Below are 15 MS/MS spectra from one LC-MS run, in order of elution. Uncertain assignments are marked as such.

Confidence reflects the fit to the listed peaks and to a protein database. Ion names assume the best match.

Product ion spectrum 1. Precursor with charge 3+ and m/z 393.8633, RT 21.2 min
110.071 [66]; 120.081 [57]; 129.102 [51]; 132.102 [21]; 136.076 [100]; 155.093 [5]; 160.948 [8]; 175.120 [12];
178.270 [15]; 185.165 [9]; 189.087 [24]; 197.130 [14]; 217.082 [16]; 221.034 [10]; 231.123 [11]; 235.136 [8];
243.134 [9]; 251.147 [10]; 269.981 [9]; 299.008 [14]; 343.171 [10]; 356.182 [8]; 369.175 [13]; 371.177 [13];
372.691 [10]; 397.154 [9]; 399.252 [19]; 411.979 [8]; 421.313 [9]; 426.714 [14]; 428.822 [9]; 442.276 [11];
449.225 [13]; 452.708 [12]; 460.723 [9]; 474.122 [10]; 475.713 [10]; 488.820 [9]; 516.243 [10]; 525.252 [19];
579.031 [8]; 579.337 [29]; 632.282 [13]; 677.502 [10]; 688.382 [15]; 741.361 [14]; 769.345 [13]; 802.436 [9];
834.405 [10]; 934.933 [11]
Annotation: -
Interpretation: no confident match
Neutral mass: 1178.568 Da

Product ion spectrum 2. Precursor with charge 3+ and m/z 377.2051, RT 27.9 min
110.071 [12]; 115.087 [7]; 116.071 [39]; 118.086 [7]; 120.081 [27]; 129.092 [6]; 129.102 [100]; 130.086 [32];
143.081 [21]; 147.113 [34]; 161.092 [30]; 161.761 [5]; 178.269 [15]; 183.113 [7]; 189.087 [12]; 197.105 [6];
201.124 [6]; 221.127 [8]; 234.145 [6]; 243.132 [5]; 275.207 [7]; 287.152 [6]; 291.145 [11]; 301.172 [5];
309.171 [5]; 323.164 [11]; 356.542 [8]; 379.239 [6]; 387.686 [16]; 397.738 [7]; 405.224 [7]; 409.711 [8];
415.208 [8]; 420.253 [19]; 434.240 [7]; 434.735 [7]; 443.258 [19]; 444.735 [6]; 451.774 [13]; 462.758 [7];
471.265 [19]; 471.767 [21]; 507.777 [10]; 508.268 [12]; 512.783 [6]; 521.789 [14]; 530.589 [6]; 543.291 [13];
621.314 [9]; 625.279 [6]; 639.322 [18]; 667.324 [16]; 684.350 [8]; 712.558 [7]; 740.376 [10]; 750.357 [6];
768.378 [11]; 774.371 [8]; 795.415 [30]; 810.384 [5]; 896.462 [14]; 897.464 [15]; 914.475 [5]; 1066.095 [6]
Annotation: -
Interpretation: unidentified
Neutral mass: 1128.593 Da

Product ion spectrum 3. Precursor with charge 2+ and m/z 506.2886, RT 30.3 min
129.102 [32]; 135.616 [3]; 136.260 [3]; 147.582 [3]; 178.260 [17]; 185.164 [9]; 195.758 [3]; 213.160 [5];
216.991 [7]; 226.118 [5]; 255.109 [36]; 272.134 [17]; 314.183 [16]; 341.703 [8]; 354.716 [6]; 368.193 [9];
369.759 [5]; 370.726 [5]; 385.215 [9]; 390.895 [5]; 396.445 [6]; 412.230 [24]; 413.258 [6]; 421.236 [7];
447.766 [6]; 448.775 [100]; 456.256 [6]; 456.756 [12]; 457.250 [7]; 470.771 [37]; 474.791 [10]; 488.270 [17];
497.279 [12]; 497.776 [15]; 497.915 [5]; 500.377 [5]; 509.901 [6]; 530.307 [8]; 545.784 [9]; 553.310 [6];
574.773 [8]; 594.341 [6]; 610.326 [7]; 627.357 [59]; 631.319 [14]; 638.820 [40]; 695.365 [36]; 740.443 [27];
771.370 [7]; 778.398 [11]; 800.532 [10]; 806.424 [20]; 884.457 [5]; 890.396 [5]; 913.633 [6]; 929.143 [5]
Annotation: y6+ 530.307, y7+ +P 627.357, y7++ 314.183, y8+ +L 740.443, y8++ 370.726, y9++ +R 448.775, b2+ +DR 272.134, b3+ +L 385.215, b5+ +PA 553.310, b6+ +G 610.326, b8++ +GR 412.230, b2-NH3+ 255.109, b3-NH3+ 368.193, b8-NH3+ 806.424, precursor-H2O++ 497.279, precursor-NH3++ 497.776, internal-PAG 226.118
Interpretation: DRLPAGGRVA [high]
Chemical formula: C42H74N16O13
Mass error: +0.5 ppm
Source protein: Phospholipid-transporting ATPase ABCA7 (ABCA7, Q8IZY2)
Neutral mass: 1010.563 Da

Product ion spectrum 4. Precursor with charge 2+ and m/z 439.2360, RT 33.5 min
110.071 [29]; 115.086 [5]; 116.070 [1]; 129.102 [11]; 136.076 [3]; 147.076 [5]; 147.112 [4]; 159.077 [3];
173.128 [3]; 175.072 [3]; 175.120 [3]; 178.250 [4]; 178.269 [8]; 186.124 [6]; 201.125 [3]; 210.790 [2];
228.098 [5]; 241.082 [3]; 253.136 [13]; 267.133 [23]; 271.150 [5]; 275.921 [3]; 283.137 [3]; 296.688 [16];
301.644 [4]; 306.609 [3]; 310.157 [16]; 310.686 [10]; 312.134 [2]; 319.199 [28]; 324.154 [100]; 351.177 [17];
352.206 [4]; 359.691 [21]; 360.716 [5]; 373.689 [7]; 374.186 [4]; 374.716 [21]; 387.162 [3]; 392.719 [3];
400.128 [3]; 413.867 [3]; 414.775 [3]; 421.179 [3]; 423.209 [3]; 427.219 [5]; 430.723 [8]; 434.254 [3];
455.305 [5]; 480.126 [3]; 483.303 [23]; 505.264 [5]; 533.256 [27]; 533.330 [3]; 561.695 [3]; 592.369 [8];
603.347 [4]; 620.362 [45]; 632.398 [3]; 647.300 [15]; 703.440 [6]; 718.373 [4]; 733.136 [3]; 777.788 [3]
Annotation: -
Interpretation: unassigned
Neutral mass: 876.457 Da

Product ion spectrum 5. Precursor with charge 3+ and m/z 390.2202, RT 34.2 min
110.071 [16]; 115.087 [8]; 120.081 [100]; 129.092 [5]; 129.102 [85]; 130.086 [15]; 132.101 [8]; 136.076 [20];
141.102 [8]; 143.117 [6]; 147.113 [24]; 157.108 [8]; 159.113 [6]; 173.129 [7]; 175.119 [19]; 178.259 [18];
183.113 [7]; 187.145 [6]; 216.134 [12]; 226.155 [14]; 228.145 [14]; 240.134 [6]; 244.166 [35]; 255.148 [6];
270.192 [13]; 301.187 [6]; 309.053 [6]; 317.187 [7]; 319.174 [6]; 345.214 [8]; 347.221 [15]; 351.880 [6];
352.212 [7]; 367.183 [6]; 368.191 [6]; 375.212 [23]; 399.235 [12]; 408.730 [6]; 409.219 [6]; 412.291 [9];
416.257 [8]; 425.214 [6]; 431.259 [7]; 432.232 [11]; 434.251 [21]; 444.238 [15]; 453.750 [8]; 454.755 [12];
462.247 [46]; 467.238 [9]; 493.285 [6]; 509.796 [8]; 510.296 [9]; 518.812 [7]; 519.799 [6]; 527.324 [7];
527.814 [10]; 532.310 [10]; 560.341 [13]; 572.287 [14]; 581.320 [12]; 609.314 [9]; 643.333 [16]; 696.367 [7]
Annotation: y1+ +K 147.113, y2+ +P 244.166, y3+ +T 345.214, y5+ +SK 560.341, b2+ +RA 228.145, b3+ +F 375.212, b4+ +S 462.247, b5+ +F 609.314, y1-H2O+ 129.102, y1-NH3+ 130.086, y2-H2O+ 226.155, b4-H2O+ 444.238, a3+ 347.221, a4+ 434.251, a5+ 581.320, F immonium 120.081
Interpretation: RAFSFSKTPK [high]
Chemical formula: C54H85N15O14
Mass error: -1.1 ppm
Source protein: Protein ECT2 (ECT2, Q9H8V3)
Neutral mass: 1167.639 Da

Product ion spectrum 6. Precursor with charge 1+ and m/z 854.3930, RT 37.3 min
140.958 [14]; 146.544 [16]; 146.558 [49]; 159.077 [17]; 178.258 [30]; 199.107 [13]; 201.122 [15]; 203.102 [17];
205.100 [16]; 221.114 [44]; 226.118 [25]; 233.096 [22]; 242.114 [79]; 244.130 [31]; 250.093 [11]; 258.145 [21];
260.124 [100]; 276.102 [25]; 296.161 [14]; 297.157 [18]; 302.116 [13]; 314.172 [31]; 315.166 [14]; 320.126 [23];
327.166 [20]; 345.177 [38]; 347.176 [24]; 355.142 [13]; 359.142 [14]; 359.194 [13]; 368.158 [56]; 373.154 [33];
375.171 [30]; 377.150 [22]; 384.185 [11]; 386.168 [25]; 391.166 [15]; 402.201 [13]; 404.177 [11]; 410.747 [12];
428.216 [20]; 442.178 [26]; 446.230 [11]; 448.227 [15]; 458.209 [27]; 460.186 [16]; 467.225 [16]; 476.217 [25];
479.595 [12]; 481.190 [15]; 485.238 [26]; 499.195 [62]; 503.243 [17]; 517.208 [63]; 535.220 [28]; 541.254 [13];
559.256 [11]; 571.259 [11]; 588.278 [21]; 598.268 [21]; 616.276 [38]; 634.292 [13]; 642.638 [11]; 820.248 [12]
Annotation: y2+ +TT 221.114, b2+ +SA 159.077, b3+ +T 260.124, b4+ +M 391.166, b6+ +SG 535.220, b7+ +V 634.292, y2-H2O+ 203.102, y4-H2O+ 359.194, y5-H2O+ 446.230, b4-H2O+ 373.154, b5-H2O+ 460.186, b6-H2O+ 517.208, b7-H2O+ 616.276, internal-SGV-H2O 226.118, internal-SGV 244.130, internal-GVT 258.145, internal-MSG 276.102, internal-TMS-H2O 302.116, internal-TMS 320.126, internal-SGVT 345.177, internal-MSGV 375.171, internal-TMSG 377.150
Interpretation: SATMSGVTT [fairly high]
Chemical formula: C33H59N9O15S
Mass error: +0.7 ppm
Neutral mass: 853.386 Da

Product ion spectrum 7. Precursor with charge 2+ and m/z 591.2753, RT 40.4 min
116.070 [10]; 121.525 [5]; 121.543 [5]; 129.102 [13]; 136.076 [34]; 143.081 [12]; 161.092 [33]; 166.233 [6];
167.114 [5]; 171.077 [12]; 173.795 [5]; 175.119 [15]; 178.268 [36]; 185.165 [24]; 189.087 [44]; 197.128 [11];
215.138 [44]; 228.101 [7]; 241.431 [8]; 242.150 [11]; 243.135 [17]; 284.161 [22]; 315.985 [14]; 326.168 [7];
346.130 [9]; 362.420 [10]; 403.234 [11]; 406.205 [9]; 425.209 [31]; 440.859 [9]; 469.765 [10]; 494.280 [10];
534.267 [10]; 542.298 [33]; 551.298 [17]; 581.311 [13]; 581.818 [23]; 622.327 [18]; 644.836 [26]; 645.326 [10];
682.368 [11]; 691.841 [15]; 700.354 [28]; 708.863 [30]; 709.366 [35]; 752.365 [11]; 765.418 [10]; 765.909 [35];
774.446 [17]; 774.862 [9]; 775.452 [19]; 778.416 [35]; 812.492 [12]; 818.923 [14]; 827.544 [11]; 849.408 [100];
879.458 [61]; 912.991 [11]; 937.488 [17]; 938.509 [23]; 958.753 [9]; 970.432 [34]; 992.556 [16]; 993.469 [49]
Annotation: y1+ +R 175.119, y4+ +TAF 494.280, y6+ +EE 752.365, y7+ +P 849.408, y7++ 425.209, y9+ +GS 993.469, b2+ +TS 189.087, b2-H2O+ 171.077, b3-H2O+ 228.101, a2+ 161.092
Interpretation: TSGSPEETAFR [fairly high]
Chemical formula: C49H76N14O20
Mass error: +0.0 ppm
Source protein: Dynamin-like GTPase OPA1, mitochondrial (OPA1, O60313)
Neutral mass: 1180.536 Da

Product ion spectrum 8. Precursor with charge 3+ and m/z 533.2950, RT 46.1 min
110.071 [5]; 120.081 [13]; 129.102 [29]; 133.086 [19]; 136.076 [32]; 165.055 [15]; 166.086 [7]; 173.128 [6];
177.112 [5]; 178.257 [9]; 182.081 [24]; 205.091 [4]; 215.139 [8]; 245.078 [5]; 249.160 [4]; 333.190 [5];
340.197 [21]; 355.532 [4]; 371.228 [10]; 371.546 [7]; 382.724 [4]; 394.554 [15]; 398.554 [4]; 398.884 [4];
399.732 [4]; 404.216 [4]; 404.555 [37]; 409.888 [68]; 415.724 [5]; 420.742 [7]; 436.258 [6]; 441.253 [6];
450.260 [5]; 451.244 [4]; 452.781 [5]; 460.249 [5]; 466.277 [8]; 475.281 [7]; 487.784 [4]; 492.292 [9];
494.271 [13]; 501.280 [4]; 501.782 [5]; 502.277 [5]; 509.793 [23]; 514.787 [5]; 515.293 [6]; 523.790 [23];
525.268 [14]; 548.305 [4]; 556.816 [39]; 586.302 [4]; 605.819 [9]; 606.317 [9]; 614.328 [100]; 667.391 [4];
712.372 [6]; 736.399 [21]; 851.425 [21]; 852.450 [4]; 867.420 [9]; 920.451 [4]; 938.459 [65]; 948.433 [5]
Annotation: -
Interpretation: no peptide assigned
Neutral mass: 1596.863 Da

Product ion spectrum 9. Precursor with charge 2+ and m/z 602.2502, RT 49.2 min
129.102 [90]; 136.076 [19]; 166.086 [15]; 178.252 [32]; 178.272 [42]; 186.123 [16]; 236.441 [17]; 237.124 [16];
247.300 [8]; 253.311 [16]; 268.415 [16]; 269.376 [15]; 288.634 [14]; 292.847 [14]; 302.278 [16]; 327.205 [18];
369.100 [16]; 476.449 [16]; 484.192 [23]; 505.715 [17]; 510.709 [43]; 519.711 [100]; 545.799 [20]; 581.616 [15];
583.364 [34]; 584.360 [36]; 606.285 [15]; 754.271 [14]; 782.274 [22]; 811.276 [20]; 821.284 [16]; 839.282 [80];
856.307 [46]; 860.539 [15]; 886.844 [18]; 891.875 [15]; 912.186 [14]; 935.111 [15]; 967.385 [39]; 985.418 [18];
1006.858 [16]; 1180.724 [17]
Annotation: -
Interpretation: unassigned
Neutral mass: 1202.486 Da

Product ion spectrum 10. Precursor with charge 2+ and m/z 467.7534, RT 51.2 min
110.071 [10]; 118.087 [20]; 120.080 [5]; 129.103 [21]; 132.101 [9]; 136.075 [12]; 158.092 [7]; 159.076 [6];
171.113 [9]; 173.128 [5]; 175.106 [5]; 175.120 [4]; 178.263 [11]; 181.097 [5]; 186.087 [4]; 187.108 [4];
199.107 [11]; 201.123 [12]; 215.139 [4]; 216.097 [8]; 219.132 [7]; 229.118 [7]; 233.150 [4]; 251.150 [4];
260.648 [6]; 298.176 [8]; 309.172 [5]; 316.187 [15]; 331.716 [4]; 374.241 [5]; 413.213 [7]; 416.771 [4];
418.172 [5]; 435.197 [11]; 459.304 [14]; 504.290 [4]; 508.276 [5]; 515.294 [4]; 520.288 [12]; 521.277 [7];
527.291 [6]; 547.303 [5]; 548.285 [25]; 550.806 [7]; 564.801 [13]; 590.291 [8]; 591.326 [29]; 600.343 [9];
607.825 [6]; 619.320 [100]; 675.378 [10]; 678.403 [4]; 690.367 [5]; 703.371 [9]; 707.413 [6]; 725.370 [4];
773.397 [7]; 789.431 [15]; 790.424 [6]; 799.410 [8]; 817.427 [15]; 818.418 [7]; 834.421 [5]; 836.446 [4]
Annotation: y1+ +V 118.087, y2+ +T 219.132, y3+ +P 316.187, b3+ +DRY 435.197, b4+ +I 548.285, b5+ +A 619.320, b7+ +PT 817.427, y2-H2O+ 201.123, y3-H2O+ 298.176, b3-NH3+ 418.172, b7-H2O+ 799.410, a4+ 520.288, a5+ 591.326, a7+ 789.431, internal-RYIA 504.290, Y immonium 136.075
Interpretation: DRYIAPTV [fairly high]
Chemical formula: C42H67N11O13
Mass error: +0.3 ppm
Neutral mass: 933.492 Da

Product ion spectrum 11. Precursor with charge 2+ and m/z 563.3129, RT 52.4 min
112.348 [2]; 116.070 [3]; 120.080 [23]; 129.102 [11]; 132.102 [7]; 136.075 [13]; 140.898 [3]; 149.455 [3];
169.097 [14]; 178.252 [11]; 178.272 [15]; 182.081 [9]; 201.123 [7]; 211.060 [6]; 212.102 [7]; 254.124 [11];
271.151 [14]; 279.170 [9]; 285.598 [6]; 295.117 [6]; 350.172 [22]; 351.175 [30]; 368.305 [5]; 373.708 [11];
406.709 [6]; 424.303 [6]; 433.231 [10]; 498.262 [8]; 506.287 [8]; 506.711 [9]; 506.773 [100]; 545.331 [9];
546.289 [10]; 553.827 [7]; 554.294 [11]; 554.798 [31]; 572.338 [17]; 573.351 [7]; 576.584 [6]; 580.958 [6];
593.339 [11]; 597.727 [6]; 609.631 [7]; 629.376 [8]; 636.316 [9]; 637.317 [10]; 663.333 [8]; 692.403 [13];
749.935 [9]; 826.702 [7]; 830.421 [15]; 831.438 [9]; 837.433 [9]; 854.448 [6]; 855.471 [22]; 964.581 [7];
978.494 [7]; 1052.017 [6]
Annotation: y1+ +I 132.102, y2+ +F 279.170, y5+ +GRT 593.339, y6+ +V 692.403, y7+ +Y 855.471, y8++ +R 506.287, b2+ +NR 271.151, b6++ 373.708, b2-NH3+ 254.124, b7-NH3+ 830.421, precursor-NH3++ 554.798, F immonium 120.080, Y immonium 136.075
Interpretation: NRYVGRTFI [high]
Chemical formula: C51H80N16O13
Mass error: +1.9 ppm
Source protein: Amidophosphoribosyltransferase (PPAT, Q06203)
Neutral mass: 1124.611 Da

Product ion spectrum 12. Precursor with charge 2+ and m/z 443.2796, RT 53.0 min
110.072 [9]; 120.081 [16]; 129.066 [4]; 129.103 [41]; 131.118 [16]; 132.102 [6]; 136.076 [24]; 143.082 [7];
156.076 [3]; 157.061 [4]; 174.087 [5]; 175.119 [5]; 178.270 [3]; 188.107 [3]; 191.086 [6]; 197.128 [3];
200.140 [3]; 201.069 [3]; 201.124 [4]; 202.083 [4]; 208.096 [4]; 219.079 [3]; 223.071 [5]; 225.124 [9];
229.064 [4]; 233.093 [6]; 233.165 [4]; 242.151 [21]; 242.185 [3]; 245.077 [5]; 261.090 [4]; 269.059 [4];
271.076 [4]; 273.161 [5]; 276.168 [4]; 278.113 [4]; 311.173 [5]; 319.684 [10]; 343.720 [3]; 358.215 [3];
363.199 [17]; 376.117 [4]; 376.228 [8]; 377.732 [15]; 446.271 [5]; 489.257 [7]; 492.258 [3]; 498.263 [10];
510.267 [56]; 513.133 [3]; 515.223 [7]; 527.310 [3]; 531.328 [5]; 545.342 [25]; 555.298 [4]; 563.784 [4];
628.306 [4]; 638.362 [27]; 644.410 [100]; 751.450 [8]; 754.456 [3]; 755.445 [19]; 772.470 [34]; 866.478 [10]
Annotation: y1+ +L 132.102, y4+ +RSA 446.271, y5+ +V 545.342, y6+ +V 644.410, y7+ +Q 772.470, b2+ +IQ 242.151, b7+ 754.456, b7++ 377.732, y7-NH3+ 755.445, b2-NH3+ 225.124
Interpretation: IQVVRSAL [fairly high]
Chemical formula: C39H72N12O11
Mass error: +0.3 ppm
Source protein: Ribosome quality control complex subunit NEMF (NEMF, O60524)
Neutral mass: 884.545 Da

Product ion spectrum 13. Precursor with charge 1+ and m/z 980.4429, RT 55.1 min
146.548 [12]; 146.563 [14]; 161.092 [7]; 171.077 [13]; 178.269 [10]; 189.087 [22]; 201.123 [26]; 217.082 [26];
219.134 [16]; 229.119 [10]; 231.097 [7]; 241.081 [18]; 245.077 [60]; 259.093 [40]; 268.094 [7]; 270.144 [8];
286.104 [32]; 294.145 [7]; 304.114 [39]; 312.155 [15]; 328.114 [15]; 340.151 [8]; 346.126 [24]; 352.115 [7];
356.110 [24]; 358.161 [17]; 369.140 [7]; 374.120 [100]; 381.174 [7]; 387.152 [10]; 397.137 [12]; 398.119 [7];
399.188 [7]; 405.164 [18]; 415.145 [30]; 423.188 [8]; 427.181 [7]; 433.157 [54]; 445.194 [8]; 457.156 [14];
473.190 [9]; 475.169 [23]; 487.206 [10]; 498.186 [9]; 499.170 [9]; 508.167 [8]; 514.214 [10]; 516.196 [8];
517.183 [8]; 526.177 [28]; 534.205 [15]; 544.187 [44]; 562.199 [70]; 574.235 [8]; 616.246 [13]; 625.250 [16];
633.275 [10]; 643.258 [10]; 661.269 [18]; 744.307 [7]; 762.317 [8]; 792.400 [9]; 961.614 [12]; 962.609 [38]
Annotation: y2+ +SL 219.134, b2+ +ST 189.087, b3+ +D 304.114, b4+ +E 433.157, b5+ +E 562.199, b6+ +V 661.269, b7+ +T 762.317, y2-H2O+ 201.123, b4-H2O+ 415.145, b5-H2O+ 544.187, b6-H2O+ 643.258, b7-H2O+ 744.307, a2+ 161.092, a4+ 405.164, a5+ 534.205, a6+ 633.275, internal-TDE-H2O 328.114, internal-EEV-H2O 340.151, internal-TDE 346.126, internal-DEE-H2O 356.110, internal-EEV 358.161, internal-DEE 374.120, internal-DEEV 473.190, internal-TDEE 475.169
Interpretation: STDEEVTSL [fairly high]
Chemical formula: C39H65N9O20
Mass error: +1.1 ppm
Source protein: Transcription elongation factor A protein 1 (TCEA1, P23193)
Neutral mass: 979.436 Da

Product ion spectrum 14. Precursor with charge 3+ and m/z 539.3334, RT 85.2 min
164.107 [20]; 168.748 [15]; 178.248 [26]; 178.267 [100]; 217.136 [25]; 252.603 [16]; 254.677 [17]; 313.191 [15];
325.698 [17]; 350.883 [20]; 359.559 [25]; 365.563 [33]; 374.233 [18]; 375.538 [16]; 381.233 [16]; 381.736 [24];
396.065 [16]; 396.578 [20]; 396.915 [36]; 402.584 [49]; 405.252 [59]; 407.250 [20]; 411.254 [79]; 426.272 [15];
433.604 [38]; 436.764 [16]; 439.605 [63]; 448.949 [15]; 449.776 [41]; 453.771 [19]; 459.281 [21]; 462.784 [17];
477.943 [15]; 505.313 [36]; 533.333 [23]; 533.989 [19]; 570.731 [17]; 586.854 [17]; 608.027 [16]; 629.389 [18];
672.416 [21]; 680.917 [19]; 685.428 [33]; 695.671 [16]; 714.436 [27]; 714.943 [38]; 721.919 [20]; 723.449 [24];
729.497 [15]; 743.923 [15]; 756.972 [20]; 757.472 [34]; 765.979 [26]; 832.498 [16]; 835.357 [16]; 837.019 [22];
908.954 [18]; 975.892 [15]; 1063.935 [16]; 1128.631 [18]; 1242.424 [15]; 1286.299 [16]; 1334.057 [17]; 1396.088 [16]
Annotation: -
Interpretation: no reliable match
Neutral mass: 1614.978 Da

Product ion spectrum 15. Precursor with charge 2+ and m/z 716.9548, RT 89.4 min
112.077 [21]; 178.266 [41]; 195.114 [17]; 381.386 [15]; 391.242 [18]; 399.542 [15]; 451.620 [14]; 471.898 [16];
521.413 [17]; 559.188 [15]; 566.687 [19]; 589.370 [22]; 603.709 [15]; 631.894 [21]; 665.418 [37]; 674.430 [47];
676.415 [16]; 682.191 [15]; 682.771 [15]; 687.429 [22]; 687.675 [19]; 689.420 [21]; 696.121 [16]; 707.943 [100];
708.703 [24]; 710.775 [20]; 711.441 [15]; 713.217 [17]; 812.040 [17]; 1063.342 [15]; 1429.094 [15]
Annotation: -
Interpretation: unknown
Neutral mass: 1431.895 Da

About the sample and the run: Organism of origin: Homo sapiens. Cell lysis, HLA class I capture with W6/32 or HLA-DR capture with L243 on Protein A Sepharose, acetic acid elution, MWCO filtration, C18 StageTip desalting; nanoLC-MS/MS on in-house C18 columns, Orbitrap Elite (patients) or Fusion Lumos (cell lines). The workflow contained no protease digestion step. Spectra were acquired by HCD fragmentation.